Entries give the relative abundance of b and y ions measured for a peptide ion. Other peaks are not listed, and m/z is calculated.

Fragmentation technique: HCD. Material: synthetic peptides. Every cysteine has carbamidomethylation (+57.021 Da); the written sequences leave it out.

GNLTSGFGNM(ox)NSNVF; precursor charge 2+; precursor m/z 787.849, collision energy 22
	m=166.086;h=0.877 (y1)
	m=172.072;h=0.412 (b2)
	m=265.155;h=0.629 (y2)
	m=285.156;h=0.751 (b3)
	m=386.203;h=1.000 (b4)
	m=473.235;h=0.205 (b5)
	m=530.257;h=0.150 (b6)
	m=677.325;h=0.545 (b7)
	m=898.372;h=0.480 (y8)
	m=995.425;h=0.187 (b10)
	m=1045.441;h=0.107 (y9)
	m=1102.462;h=0.256 (y10)
	m=1109.468;h=0.136 (b11)
	m=1189.494;h=0.424 (y11)
	m=1196.500;h=0.126 (b12)
	m=1290.542;h=0.108 (y12)
	m=1310.543;h=0.451 (b13)
	m=1409.611;h=0.121 (b14)

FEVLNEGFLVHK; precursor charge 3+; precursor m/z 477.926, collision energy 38
	m=147.113;h=0.215 (y1)
	m=277.118;h=0.901 (b2)
	m=284.172;h=1.000 (y2)
	m=376.187;h=0.365 (b3)
	m=383.240;h=0.280 (y3)
	m=472.253;h=0.034 (y8++)
	m=489.271;h=0.075 (b4)
	m=496.324;h=0.280 (y4)
	m=528.795;h=0.024 (y9++)
	m=603.314;h=0.039 (b5)
	m=643.393;h=0.115 (y5)
	m=700.414;h=0.304 (y6)
	m=829.457;h=0.126 (y7)
	m=943.500;h=0.190 (y8)
	m=1056.584;h=0.070 (y9)

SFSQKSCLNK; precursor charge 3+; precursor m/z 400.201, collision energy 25
	m=147.113;h=0.046 (y1)
	m=235.108;h=0.119 (b2)
	m=261.156;h=0.039 (y2)
	m=374.240;h=0.016 (y3)
	m=375.202;h=0.031 (y6++)
	m=439.232;h=0.034 (y7++)
	m=482.748;h=1.000 (y8++)
	m=534.270;h=0.023 (y4)
	m=556.282;h=0.098 (y9++)
	m=621.302;h=0.153 (y5)
	m=749.397;h=0.167 (y6)

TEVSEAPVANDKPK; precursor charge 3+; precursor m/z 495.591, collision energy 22
	m=147.113;h=0.005 (y1)
	m=186.634;h=0.006 (y3++)
	m=231.098;h=0.459 (b2)
	m=244.166;h=0.020 (y2)
	m=301.169;h=0.006 (y5++)
	m=330.166;h=0.062 (b3)
	m=336.687;h=0.021 (y6++)
	m=372.261;h=0.015 (y3)
	m=417.198;h=0.008 (b4)
	m=434.748;h=0.112 (y8++)
	m=470.267;h=0.076 (y9++)
	m=534.788;h=0.063 (y10++)
	m=546.241;h=0.011 (b5)
	m=578.304;h=0.429 (y11++)
	m=601.330;h=0.036 (y5)
	m=617.278;h=0.044 (b6)
	m=627.838;h=1.000 (y12++)
	m=672.367;h=0.058 (y6)
	m=692.359;h=0.053 (y13++)
	m=714.330;h=0.015 (b7)
	m=771.436;h=0.016 (y7)
	m=813.399;h=0.006 (b8)
	m=868.489;h=0.069 (y8)
	m=939.526;h=0.010 (y9)
	m=1068.568;h=0.004 (y10)

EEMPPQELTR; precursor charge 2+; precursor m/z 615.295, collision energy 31
	m=175.119;h=0.030 (y1)
	m=259.092;h=0.260 (b2)
	m=276.167;h=0.024 (y2)
	m=372.206;h=0.155 (y6++)
	m=389.251;h=0.029 (y3)
	m=390.133;h=0.012 (b3)
	m=420.732;h=1.000 (y7++)
	m=486.253;h=0.031 (y8++)
	m=487.186;h=0.003 (b4)
	m=518.293;h=0.044 (y4)
	m=646.352;h=0.039 (y5)
	m=743.405;h=0.340 (y6)
	m=840.457;h=0.583 (y7)
	m=971.498;h=0.093 (y8)

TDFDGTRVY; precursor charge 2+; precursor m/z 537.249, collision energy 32
	m=182.081;h=0.101 (y1)
	m=217.082;h=0.545 (b2)
	m=281.150;h=0.015 (y2)
	m=364.150;h=0.033 (b3)
	m=397.177;h=0.013 (b7++)
	m=429.211;h=0.052 (y7++)
	m=437.251;h=0.045 (y3)
	m=479.177;h=0.018 (b4)
	m=538.298;h=0.075 (y4)
	m=595.320;h=0.789 (y5)
	m=710.347;h=1.000 (y6)
	m=793.348;h=0.047 (b7)
	m=857.415;h=0.899 (y7)
	m=892.416;h=0.021 (b8)
	m=972.442;h=0.190 (y8)

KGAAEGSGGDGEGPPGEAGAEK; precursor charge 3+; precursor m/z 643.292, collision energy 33
	m=147.113;h=0.078 (y1)
	m=276.155;h=0.020 (y2)
	m=328.198;h=0.042 (b4)
	m=379.688;h=0.155 (y8++)
	m=404.214;h=0.065 (y4)
	m=415.686;h=0.031 (b10++)
	m=428.214;h=0.983 (y9++)
	m=444.196;h=0.039 (b11++)
	m=456.725;h=0.154 (y10++)
	m=457.241;h=0.140 (b5)
	m=475.251;h=0.105 (y5)
	m=508.718;h=0.047 (b12++)
	m=514.262;h=0.055 (b6)
	m=537.228;h=0.040 (b13++)
	m=585.755;h=0.036 (b14++)
	m=601.294;h=0.078 (b7)
	m=604.294;h=0.031 (y6)
	m=634.281;h=0.116 (b15++)
	m=658.315;h=0.077 (b8)
	m=661.315;h=0.200 (y7)
	m=715.337;h=0.090 (b9)
	m=727.313;h=0.051 (b17++)
	m=758.368;h=1.000 (y8)
	m=830.364;h=0.215 (b10)
	m=855.421;h=0.392 (y9)
	m=887.385;h=0.189 (b11)
	m=912.442;h=0.349 (y10)
	m=1016.428;h=0.269 (b12)
	m=1073.449;h=0.322 (b13)

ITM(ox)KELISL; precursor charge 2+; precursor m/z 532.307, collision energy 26
	m=132.102;h=0.187 (y1)
	m=215.139;h=0.166 (b2)
	m=219.134;h=1.000 (y2)
	m=332.218;h=0.060 (y3)
	m=362.174;h=0.012 (b3)
	m=366.702;h=0.048 (b6++)
	m=423.244;h=0.051 (b7++)
	m=425.241;h=0.013 (y7++)
	m=445.302;h=0.007 (y4)
	m=466.760;h=0.153 (b8++)
	m=475.765;h=0.258 (y8++)
	m=490.269;h=0.025 (b4)
	m=619.312;h=0.106 (b5)
	m=702.440;h=0.082 (y6)
	m=732.396;h=0.473 (b6)
	m=845.480;h=0.700 (b7)
	m=849.475;h=0.309 (y7)
	m=932.512;h=0.162 (b8)
	m=950.523;h=0.256 (y8)

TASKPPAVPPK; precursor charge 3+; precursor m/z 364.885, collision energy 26
	m=147.113;h=0.102 (y1)
	m=171.113;h=0.088 (y3++)
	m=173.092;h=0.196 (b2)
	m=244.166;h=0.318 (y2)
	m=291.666;h=0.057 (b6++)
	m=304.692;h=0.071 (y6++)
	m=327.184;h=0.029 (b7++)
	m=341.218;h=1.000 (y3)
	m=353.218;h=0.600 (y7++)
	m=417.266;h=0.040 (y8++)
	m=440.287;h=0.074 (y4)
	m=460.782;h=0.079 (y9++)
	m=485.272;h=0.029 (b5)
	m=496.300;h=0.150 (y10++)
	m=511.324;h=0.036 (y5)
	m=608.377;h=0.168 (y6)
	m=653.362;h=0.242 (b7)
	m=705.429;h=0.848 (y7)
	m=752.430;h=0.032 (b8)

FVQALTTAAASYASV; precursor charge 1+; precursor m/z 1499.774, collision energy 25
	m=446.240;h=0.198 (b4)
	m=559.324;h=0.253 (b5)
	m=660.372;h=0.324 (b6)
	m=761.419;h=0.163 (b7)
	m=832.456;h=0.632 (b8)
	m=903.493;h=1.000 (b9)
	m=974.531;h=0.847 (b10)
	m=1061.563;h=0.297 (b11)
	m=1295.663;h=0.200 (b13)

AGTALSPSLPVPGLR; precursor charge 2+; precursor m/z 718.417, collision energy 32
	m=129.066;h=0.003 (b2)
	m=175.119;h=0.024 (y1)
	m=230.114;h=0.080 (b3)
	m=288.203;h=0.002 (y2)
	m=301.151;h=0.103 (b4)
	m=345.224;h=0.006 (y3)
	m=376.245;h=0.003 (y7++)
	m=414.235;h=0.040 (b5)
	m=442.277;h=0.151 (y4)
	m=468.287;h=0.040 (y9++)
	m=501.267;h=0.041 (b6)
	m=511.803;h=0.014 (y10++)
	m=541.346;h=0.010 (y5)
	m=598.320;h=0.003 (b7)
	m=638.398;h=0.290 (y6)
	m=685.352;h=0.007 (b8)
	m=751.482;h=0.034 (y7)
	m=798.436;h=0.007 (b9)
	m=838.515;h=0.065 (y8)
	m=935.567;h=1.000 (y9)
	m=1022.599;h=0.598 (y10)
	m=1135.683;h=0.151 (y11)
	m=1206.720;h=0.019 (y12)
	m=1307.768;h=0.003 (y13)

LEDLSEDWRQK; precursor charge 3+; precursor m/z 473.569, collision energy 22
	m=147.113;h=0.004 (y1)
	m=216.140;h=0.016 (y3++)
	m=243.134;h=0.174 (b2)
	m=275.171;h=0.002 (y2)
	m=309.180;h=0.056 (y4++)
	m=358.161;h=0.031 (b3)
	m=366.693;h=0.010 (y5++)
	m=431.214;h=0.006 (y6++)
	m=431.272;h=0.004 (y3)
	m=471.245;h=0.007 (b4)
	m=474.730;h=0.078 (y7++)
	m=531.272;h=0.090 (y8++)
	m=558.277;h=0.002 (b5)
	m=588.786;h=1.000 (y9++)
	m=617.352;h=0.018 (y4)
	m=636.796;h=0.001 (b10++)
	m=653.307;h=0.521 (y10++)
	m=732.379;h=0.008 (y5)
	m=802.346;h=0.007 (b7)
	m=861.421;h=0.005 (y6)
	m=948.453;h=0.011 (y7)

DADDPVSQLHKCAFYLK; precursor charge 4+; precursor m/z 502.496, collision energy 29
	m=147.113;h=0.166 (y1)
	m=187.071;h=0.203 (b2)
	m=260.197;h=0.047 (y2)
	m=302.098;h=0.055 (b3)
	m=401.202;h=0.033 (y6++)
	m=417.125;h=0.068 (b4)
	m=423.260;h=0.030 (y3)
	m=465.249;h=0.028 (y7++)
	m=465.580;h=0.037 (y11+++)
	m=498.603;h=0.027 (y12+++)
	m=514.178;h=0.086 (b5)
	m=530.954;h=1.000 (y13+++)
	m=569.296;h=0.146 (y14+++)
	m=590.321;h=0.077 (y9++)
	m=607.638;h=0.058 (y15+++)
	m=641.366;h=0.039 (y5)
	m=654.350;h=0.030 (y10++)
	m=697.866;h=0.584 (y11++)
	m=747.400;h=0.144 (y12++)
	m=795.927;h=0.251 (y13++)
	m=801.396;h=0.022 (y6)
	m=929.491;h=0.027 (y7)
	m=1066.550;h=0.017 (y8)